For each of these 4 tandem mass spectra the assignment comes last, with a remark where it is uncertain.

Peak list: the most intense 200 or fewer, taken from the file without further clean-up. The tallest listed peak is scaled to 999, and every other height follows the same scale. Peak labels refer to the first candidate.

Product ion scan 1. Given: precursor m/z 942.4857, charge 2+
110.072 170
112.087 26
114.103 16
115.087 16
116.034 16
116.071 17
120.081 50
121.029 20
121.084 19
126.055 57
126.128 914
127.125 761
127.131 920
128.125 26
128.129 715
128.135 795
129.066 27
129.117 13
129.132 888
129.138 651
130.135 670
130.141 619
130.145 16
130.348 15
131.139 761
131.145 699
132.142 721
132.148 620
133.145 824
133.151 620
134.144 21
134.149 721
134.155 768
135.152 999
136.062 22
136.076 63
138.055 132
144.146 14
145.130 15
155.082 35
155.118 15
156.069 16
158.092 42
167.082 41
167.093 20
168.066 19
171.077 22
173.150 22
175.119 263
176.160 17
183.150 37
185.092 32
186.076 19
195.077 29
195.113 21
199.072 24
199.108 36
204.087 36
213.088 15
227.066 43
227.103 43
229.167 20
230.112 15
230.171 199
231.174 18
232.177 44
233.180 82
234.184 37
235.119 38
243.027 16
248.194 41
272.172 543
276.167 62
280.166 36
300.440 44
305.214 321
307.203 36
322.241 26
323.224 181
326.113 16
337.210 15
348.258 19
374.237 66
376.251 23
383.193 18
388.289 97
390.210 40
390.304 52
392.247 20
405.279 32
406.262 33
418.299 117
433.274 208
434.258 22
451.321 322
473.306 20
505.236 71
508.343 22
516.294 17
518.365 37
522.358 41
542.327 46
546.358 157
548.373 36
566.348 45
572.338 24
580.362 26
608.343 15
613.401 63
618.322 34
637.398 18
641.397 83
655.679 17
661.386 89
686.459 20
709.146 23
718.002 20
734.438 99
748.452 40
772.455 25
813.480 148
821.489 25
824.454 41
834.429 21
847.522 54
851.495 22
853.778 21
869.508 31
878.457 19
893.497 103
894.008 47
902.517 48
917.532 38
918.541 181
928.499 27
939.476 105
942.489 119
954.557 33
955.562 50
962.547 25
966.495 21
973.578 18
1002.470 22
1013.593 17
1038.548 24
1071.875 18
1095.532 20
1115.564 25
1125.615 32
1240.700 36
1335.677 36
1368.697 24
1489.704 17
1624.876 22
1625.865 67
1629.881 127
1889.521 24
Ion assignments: 451.32 = y1 +K[TMTpro], 566.35 = y2 +D, 418.30 = b1 +[TMTpro]-I, 546.36 = b2 +Q, 661.39 = b3 +D, 824.45 = b4 +Y, 939.48 = b5 +D, 1038.55 = b6 +V, 748.45 = y4-H3PO4, 847.52 = y5-H3PO4, 962.55 = y6-H3PO4, 1125.62 = y7-H3PO4, 1368.70 = y9-H3PO4, 1335.68 = b9-H3PO4, 390.30 = a1, 518.37 = a2, 893.50 = parent-H3PO4(2+), 942.49 = parent(2+), 136.08 = immonium Y, 305.21 = tag ion, 126.13 = reporter, 127.13 = reporter, 127.13 = reporter, 128.13 = reporter, 128.13 = reporter, 128.14 = reporter, 129.13 = reporter, 129.14 = reporter, 130.14 = reporter, 130.14 = reporter, 130.15 = reporter, 131.14 = reporter, 131.15 = reporter, 132.14 = reporter, 132.15 = reporter, 133.15 = reporter, 133.15 = reporter, 134.14 = reporter, 134.15 = reporter, 134.16 = reporter, 135.15 = reporter
Proposed peptide: [TMTpro]-IQDYDVS[Phospho]LDK[TMTpro] (99%)

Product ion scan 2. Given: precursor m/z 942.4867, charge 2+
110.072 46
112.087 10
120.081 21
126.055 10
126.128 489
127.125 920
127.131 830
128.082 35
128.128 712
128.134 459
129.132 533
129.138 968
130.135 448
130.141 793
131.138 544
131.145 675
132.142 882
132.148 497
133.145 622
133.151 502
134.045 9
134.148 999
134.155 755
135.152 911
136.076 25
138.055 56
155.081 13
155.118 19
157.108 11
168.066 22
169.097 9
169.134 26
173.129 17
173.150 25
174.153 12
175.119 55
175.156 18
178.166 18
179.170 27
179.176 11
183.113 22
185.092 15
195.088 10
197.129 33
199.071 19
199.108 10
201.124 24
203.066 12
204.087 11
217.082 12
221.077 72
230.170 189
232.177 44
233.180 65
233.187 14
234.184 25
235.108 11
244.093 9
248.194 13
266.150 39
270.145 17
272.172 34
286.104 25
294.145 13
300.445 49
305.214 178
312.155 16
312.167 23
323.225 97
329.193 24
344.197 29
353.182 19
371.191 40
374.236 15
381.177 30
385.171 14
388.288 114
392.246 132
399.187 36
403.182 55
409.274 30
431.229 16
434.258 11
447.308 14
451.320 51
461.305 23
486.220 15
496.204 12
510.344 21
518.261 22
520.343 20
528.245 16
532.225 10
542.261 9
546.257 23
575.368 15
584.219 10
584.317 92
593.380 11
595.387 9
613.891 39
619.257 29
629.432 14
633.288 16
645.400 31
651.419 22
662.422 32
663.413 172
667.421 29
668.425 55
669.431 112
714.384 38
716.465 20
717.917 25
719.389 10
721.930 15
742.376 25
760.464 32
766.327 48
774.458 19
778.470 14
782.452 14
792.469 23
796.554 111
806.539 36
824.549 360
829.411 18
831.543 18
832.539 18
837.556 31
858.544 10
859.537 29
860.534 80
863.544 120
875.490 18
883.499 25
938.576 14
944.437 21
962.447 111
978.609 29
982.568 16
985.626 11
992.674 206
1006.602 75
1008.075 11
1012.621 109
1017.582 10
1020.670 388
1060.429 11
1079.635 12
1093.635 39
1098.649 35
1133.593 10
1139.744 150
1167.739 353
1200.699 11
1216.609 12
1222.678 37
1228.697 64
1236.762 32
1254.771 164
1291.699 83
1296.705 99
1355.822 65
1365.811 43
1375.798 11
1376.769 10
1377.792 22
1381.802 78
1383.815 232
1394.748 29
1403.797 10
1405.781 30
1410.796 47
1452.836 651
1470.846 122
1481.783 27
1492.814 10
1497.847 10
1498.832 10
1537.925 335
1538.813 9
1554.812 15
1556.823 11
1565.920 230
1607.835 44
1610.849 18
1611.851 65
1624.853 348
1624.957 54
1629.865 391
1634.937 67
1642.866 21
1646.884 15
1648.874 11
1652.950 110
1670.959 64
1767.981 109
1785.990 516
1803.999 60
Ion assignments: 1060.43 = y9, 392.25 = b1 +[TMTpro]-S, 824.55 = b2 +K[TMTpro], 1020.67 = b4 +PV, 1167.74 = b5 +F, 1254.77 = b6 +S, 1383.82 = b7 +E, 1470.85 = b8 +S, 792.47 = b9(2+) +L, 203.07 = y2-H3PO4, 403.18 = y4-H3PO4, 532.23 = y5-H3PO4, 619.26 = y6-H3PO4, 766.33 = y7-H3PO4, 962.45 = y9-H3PO4, 1394.75 = y10-H3PO4, 806.54 = b2-H2O, 575.37 = b5-H2O(2+), 1236.76 = b6-H2O, 1365.81 = b7-H2O, 1452.84 = b8-H2O, 1565.92 = b9-H2O, 1652.95 = b10-H3PO4, 796.55 = a2, 992.67 = a4, 1139.74 = a5, 1355.82 = a7, 344.20 = internal PVF, 431.23 = internal PVFS, 629.43 = internal K[TMTpro]PV, 120.08 = immonium F, 305.21 = tag ion, 126.13 = reporter, 127.13 = reporter, 127.13 = reporter, 128.13 = reporter, 128.13 = reporter, 129.13 = reporter, 129.14 = reporter, 130.14 = reporter, 130.14 = reporter, 131.14 = reporter, 131.15 = reporter, 132.14 = reporter, 132.15 = reporter, 133.15 = reporter, 133.15 = reporter, 134.15 = reporter, 134.16 = reporter, 135.15 = reporter
Proposed peptide: [TMTpro]-SK[TMTpro]PVFSESLS[Phospho]D (75%) or [TMTpro]-SK[TMTpro]PVFSES[Phospho]LSD (25%)
The doubt is over which residue is modified.

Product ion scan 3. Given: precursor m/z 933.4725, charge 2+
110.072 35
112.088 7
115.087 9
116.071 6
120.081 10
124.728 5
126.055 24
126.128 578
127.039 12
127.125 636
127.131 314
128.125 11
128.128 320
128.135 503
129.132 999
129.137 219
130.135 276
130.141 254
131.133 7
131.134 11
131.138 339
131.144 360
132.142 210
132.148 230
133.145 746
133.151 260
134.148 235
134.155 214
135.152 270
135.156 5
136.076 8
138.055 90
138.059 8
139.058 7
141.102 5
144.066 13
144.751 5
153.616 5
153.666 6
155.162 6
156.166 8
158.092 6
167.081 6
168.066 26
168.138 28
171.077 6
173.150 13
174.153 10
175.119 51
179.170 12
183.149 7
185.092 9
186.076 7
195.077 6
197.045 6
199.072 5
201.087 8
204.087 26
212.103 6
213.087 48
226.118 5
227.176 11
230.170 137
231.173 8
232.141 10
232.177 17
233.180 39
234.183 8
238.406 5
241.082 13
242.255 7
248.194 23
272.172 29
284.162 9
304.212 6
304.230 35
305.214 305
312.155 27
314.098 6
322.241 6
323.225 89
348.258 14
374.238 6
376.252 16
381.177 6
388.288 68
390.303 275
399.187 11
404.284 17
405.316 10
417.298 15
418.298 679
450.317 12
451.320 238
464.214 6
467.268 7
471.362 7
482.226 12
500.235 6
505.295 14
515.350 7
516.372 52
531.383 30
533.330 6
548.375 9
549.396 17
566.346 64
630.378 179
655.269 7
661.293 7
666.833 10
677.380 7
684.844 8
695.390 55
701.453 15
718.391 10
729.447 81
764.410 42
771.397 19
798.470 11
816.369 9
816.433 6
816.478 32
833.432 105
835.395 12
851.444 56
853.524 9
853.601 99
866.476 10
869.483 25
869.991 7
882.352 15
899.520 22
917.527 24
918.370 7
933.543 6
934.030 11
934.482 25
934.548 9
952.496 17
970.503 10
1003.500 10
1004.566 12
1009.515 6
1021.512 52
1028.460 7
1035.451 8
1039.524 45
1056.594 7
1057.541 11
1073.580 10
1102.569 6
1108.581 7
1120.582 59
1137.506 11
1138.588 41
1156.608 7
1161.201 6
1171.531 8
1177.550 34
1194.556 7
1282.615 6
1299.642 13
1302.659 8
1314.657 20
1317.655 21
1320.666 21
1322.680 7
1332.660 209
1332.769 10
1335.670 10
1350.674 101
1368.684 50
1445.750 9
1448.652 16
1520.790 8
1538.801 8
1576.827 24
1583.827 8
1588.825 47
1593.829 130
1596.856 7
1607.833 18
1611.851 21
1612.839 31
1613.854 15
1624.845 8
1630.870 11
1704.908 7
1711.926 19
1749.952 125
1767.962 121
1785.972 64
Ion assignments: 451.32 = y1 +K[TMTpro], 566.35 = y2 +D, 695.39 = y3 +E, 1137.51 = y7, 1448.65 = y10 +PDV, 418.30 = b1 +[TMTpro]-L, 515.35 = b2 +P, 630.38 = b3 +D, 729.45 = b4 +V, 816.48 = b5 +S, 917.53 = b6 +T, 1004.57 = b7 +S, 677.38 = y3-H2O, 764.41 = y4-H3PO4, 851.44 = y5-H3PO4, 952.50 = y6-H3PO4, 1039.52 = y7-H3PO4, 1138.59 = y8-H3PO4, 1350.67 = y10-H3PO4, 798.47 = b5-H2O, 899.52 = b6-H2O, 1073.58 = b8-H3PO4, 1317.66 = b10-H3PO4, 390.30 = a1, 701.45 = a4, 185.09 = internal PD-CO, 213.09 = internal PD, 312.16 = internal PDV, 399.19 = internal PDVS, 500.24 = internal PDVST, 305.21 = tag ion, 126.13 = reporter, 127.13 = reporter, 127.13 = reporter, 128.13 = reporter, 128.13 = reporter, 128.14 = reporter, 129.13 = reporter, 129.14 = reporter, 130.14 = reporter, 130.14 = reporter, 131.13 = reporter, 131.13 = reporter, 131.14 = reporter, 131.14 = reporter, 132.14 = reporter, 132.15 = reporter, 133.15 = reporter, 133.15 = reporter, 134.15 = reporter, 134.16 = reporter, 135.15 = reporter, 135.16 = reporter
Proposed peptide: [TMTpro]-LPDVSTSS[Phospho]EDK[TMTpro] (95%)

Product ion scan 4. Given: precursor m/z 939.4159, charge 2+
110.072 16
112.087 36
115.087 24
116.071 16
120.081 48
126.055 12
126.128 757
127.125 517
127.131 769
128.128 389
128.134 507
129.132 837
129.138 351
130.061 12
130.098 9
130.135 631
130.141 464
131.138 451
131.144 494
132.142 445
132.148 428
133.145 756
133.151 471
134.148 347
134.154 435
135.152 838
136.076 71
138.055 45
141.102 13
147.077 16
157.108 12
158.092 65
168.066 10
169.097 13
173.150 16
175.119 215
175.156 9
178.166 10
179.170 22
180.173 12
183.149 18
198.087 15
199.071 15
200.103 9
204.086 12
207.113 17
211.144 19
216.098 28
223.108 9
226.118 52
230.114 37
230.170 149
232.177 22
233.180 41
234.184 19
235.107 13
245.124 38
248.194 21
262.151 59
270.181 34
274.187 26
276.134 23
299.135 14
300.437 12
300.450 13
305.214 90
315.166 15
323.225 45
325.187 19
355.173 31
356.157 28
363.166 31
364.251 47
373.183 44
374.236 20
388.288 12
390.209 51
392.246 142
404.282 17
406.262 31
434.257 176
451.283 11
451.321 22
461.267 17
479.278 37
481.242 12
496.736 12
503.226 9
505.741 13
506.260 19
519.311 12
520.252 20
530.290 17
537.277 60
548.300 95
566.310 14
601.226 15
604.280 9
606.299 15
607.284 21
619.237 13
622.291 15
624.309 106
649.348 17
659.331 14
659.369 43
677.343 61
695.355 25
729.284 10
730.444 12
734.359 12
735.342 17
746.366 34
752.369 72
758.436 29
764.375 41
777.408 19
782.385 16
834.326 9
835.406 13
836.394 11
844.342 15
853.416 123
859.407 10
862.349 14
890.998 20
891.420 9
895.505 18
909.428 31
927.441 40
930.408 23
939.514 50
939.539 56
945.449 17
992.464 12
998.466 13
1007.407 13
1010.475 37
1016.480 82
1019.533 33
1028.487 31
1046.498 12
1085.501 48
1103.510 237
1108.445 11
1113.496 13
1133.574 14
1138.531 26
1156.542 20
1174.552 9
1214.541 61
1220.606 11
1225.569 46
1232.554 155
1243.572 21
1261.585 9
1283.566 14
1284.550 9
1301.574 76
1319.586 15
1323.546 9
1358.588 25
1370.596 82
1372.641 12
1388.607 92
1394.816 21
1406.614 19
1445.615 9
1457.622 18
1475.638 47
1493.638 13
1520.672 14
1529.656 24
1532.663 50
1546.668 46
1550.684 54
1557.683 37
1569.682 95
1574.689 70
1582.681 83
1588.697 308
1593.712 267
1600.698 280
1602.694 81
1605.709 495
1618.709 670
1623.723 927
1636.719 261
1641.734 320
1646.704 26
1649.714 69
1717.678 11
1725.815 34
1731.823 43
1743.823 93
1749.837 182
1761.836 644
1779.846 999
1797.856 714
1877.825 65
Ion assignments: 175.12 = y1 +R, 262.15 = y2 +S, 390.21 = y3 +Q, 537.28 = y4 +F, 624.31 = y5 +S, 752.37 = y6 +Q, 853.42 = y7 +T, 1016.48 = y8 +Y, 1103.51 = y9 +S, 1232.55 = y10 +E, 392.25 = b1 +[TMTpro]-S, 479.28 = b2 +S, 862.35 = b5 +S[Phospho]ES, 157.11 = y1-H2O, 158.09 = y1-NH3, 245.12 = y2-NH3, 373.18 = y3-NH3, 520.25 = y4-NH3, 606.30 = y5-H2O, 607.28 = y5-NH3, 734.36 = y6-H2O, 735.34 = y6-NH3, 835.41 = y7-H2O, 836.39 = y7-NH3, 998.47 = y8-H2O, 1085.50 = y9-H2O, 1214.54 = y10-H2O, 1301.57 = y11-H3PO4, 1388.61 = y12-H3PO4, 461.27 = b2-H2O, 548.30 = b3-H3PO4, 677.34 = b4-H3PO4, 764.38 = b5-H3PO4, 844.34 = b5-H2O, 927.44 = b6-H3PO4, 1007.41 = b6-H2O, 1028.49 = b7-H3PO4, 1108.45 = b7-H2O, 1156.54 = b8-H3PO4, 1243.57 = b9-H3PO4, 1323.55 = b9-H2O, 364.25 = a1, 451.28 = a2, 930.41 = parent-H2O(2+), 1877.83 = parent, 363.17 = internal QSF, 112.09 = immonium R-NH3, 120.08 = immonium F, 136.08 = immonium Y, 305.21 = tag ion, 126.13 = reporter, 127.13 = reporter, 127.13 = reporter, 128.13 = reporter, 128.13 = reporter, 129.13 = reporter, 129.14 = reporter, 130.14 = reporter, 130.14 = reporter, 131.14 = reporter, 131.14 = reporter, 132.14 = reporter, 132.15 = reporter, 133.15 = reporter, 133.15 = reporter, 134.15 = reporter, 134.15 = reporter, 135.15 = reporter
Proposed peptide: [TMTpro]-SSS[Phospho]ESYTQSFQSR (98%)

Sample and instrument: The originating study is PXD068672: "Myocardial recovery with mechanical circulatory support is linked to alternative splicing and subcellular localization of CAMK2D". Organism of origin: Homo sapiens. The study looks for molecular signatures of myocardial recovery after left ventricular assist device (LVAD) support in heart failure. Paired pre- and post-LVAD left ventricular samples from responders and non-responders, plus non-failing control hearts, were profiled by TMTpro quantitative proteomics and phosphoproteomics. SP3 digestion with Lys-C/trypsin, serial TiO2 then Fe-NTA phosphopeptide enrichment, TMTpro labelling, high-pH reversed-phase fractionation into 12 fractions, nanoLC C18 on Q Exactive HF-X, MS2 by HCD. Conditions of this sample: material: left ventricular myocardium. The digestion used trypsin. MS instrument: Q Exactive HF-X. Where isotope peaks gave a fragment's charge, it was converted to its singly charged m/z.